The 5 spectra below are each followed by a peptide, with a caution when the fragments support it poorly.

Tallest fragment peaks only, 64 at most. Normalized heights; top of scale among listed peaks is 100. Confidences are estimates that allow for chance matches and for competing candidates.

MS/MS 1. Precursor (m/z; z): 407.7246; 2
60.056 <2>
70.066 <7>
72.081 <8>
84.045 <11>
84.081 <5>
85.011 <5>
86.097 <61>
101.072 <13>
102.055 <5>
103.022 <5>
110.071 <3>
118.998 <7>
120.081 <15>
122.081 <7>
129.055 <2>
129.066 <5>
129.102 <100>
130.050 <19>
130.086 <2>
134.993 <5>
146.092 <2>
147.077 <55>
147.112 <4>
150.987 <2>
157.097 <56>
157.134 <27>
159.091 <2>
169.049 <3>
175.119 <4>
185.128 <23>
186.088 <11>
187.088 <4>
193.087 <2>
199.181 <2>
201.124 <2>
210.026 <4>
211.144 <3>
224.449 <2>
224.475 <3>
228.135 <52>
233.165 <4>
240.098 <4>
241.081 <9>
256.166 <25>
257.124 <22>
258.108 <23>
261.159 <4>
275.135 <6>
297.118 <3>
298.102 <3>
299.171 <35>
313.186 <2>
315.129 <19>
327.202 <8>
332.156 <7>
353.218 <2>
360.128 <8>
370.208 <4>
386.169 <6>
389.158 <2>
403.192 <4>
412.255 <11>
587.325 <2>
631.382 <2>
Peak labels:
129.10	a1
86.10	imm(L/I)
157.10	b1
147.08	y1
228.14	b2
299.17	b3
157.13	int. AL-CO
256.17	int. AAL
185.13	int. AL
258.11	y2-NH3
257.12	y2-H2O
315.13	y3-NH3
130.05	y1-NH3
101.07	imm(Q)
84.05	imm(Q-NH3)
412.26	b4
186.09	int. GQ
327.20	int. AALA
332.16	y3
275.14	y2
386.17	y4-NH3
129.07	y1-H2O
370.21	int. LAGQ
403.19	y4
313.19	int. ALAG
Putative peptide: [Carbamyl]-IAALAGQQ, high, 85% or anything else, very low, 15%

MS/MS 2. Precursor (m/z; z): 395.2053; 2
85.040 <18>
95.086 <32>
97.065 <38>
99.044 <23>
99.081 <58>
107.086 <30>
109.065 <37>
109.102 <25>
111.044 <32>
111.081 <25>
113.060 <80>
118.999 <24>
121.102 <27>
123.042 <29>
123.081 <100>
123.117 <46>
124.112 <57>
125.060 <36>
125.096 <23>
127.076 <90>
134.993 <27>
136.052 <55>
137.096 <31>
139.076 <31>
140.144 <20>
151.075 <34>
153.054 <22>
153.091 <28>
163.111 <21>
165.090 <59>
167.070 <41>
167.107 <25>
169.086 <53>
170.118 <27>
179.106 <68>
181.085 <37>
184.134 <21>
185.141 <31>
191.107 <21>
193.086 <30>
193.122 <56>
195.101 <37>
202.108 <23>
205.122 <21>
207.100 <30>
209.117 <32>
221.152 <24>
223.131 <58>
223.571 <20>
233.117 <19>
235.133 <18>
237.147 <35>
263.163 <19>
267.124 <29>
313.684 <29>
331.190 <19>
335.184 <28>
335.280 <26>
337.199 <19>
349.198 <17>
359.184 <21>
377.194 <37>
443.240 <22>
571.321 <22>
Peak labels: nothing assigned
Putative peptide: no peptide assigned

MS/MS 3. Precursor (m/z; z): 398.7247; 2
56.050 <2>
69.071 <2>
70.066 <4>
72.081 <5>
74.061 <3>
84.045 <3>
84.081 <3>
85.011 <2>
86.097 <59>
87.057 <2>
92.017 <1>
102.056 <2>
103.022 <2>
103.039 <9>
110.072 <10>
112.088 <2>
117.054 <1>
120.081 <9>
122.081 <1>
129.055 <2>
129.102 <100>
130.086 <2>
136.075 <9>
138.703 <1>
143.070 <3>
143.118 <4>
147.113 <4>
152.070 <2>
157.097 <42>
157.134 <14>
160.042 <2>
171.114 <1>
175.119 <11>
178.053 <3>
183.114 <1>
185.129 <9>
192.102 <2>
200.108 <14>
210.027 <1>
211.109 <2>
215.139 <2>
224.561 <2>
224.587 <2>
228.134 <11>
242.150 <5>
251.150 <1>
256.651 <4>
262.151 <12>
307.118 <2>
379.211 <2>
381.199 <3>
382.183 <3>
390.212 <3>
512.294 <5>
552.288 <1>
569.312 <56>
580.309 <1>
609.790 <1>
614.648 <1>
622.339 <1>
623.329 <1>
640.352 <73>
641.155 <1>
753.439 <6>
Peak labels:
129.10	a1
640.35	y6
86.10	imm(L/I)
569.31	y5
157.10	b1
262.15	y2
175.12	y1
228.13	b2
110.07	imm(H)
242.15	int. AGI
512.29	y4
143.12	int. GI-CO
256.65	y4²⁺
381.20	y3-H2O
390.21	parent-NH3²⁺
382.18	y3-NH3
379.21	int. AGIH
112.09	imm(R-NH3)
251.15	int. IH
623.33	y6-NH3
552.29	y5-NH3
171.11	int. GI
Putative peptide: [Carbamyl]-IAGIHSR, high, 85% or anything else, very low, 15%

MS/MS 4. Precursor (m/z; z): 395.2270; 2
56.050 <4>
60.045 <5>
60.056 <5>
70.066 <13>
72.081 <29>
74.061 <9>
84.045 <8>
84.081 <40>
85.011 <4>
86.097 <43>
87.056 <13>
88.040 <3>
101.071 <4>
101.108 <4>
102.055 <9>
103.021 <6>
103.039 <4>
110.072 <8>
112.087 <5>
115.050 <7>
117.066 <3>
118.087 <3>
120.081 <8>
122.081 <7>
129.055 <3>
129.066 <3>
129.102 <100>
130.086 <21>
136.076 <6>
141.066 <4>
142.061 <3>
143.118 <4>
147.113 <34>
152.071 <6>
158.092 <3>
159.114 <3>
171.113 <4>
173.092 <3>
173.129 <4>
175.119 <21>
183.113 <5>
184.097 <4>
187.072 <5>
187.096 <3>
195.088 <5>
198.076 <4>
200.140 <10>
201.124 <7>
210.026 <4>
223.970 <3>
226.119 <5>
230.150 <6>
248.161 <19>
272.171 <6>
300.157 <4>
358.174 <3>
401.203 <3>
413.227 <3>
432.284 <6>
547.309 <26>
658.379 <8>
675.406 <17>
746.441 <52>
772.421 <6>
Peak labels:
129.10	y1-H2O
86.10	imm(L/I)
84.08	imm(K-NH3)
147.11	y1
547.31	y5
130.09	y1-NH3
248.16	y2
675.41	y6
87.06	a1
74.06	imm(T)
658.38	y6-NH3
115.05	b1
230.15	y2-H2O
432.28	y4
226.12	b2-NH3
300.16	int. DAL
101.11	imm(K)
401.20	int. DALT
88.04	imm(D)
358.17	b3
Putative peptide: [Carbamyl]-AKDALTK, high, 90%

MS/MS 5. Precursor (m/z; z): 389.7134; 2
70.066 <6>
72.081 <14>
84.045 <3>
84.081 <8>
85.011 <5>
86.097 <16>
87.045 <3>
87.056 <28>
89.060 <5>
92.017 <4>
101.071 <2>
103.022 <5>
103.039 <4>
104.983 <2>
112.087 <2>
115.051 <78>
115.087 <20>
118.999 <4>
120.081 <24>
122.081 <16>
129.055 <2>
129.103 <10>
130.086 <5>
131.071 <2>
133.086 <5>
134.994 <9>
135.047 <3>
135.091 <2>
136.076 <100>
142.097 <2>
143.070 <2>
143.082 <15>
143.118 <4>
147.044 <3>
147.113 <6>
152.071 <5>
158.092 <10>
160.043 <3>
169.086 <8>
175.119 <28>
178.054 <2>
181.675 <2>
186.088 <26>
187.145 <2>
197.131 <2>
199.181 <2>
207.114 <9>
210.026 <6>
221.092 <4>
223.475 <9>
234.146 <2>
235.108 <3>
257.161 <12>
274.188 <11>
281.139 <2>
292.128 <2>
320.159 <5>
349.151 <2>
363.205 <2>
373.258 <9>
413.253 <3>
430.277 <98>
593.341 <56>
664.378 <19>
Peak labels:
136.08	imm(Y)
430.28	y4
115.05	b1
593.34	y5
87.06	a1
175.12	y1
186.09	b2
664.38	y6
72.08	imm(V)
257.16	y2-NH3
274.19	y2
158.09	a2
207.11	int. AY-CO
373.26	y3
320.16	int. YGV
221.09	int. YG
235.11	int. AY
413.25	y4-NH3
349.15	b3
292.13	int. AYG
112.09	imm(R-NH3)
Putative peptide: [Carbamyl]-AAYGVVR, high, 90%

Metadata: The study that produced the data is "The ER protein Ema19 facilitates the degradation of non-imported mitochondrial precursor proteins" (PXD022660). The study's record names Chlamydomonas reinhardtii and Saccharomyces cerevisiae. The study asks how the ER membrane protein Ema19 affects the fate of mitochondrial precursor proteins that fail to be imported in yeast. Recorded for this sample: material: cell lysate; medium: full medium with 2% glucose; extract: GFP-Trap co-immunoprecipitation, on-bead tryptic digest. Proteins were proteolysed with trypsin. Note that the instrument was Q Exactive HF. Processing: isotope clusters collapsed and converted to charge 1; other peaks left as measured.